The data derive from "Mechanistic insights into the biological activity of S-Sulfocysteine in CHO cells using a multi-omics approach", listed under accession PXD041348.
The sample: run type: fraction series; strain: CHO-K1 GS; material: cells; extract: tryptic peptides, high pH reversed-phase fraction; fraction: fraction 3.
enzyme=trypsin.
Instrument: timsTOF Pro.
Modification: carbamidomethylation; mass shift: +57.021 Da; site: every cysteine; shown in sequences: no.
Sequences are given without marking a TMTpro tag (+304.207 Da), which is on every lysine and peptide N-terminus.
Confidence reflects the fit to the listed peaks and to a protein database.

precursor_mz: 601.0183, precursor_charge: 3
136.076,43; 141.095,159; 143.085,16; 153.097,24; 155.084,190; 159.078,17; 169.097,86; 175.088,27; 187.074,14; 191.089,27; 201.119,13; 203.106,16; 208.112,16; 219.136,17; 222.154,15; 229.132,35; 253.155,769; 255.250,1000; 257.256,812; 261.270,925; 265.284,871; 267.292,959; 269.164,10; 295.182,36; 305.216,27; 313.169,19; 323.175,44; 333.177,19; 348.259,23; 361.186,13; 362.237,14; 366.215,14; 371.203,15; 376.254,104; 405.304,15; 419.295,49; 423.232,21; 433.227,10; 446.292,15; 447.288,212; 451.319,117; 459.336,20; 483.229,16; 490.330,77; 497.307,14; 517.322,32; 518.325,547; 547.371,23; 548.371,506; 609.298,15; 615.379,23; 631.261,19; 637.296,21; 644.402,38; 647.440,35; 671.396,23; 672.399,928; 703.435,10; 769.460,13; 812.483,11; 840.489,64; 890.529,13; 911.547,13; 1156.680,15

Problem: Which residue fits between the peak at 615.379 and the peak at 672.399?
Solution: That is a gap of 57.020, so it matches glycine (G) (residue mass 57.021).

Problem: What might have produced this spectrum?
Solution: AAAPGPAAGGEVPK (near certain)

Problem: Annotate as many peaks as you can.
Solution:
| m/z | ion |
|---|---|
| 672.40 | b5 |
| 518.33 | b3 |
| 548.37 | y2 |
| 447.29 | b2 |
| 451.32 | y1 |
| 376.25 | b1 |
| 490.33 | a3 |
| 840.49 | b7 |
| 419.30 | a2 |
| 644.40 | a5 |
| 647.44 | y3 |
| 305.22 | tag ion |
| 615.38 | b4 |
| 348.26 | a1 |
| 890.53 | y6 |

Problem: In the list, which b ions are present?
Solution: b1, b2, b3, b4, b5 and b7.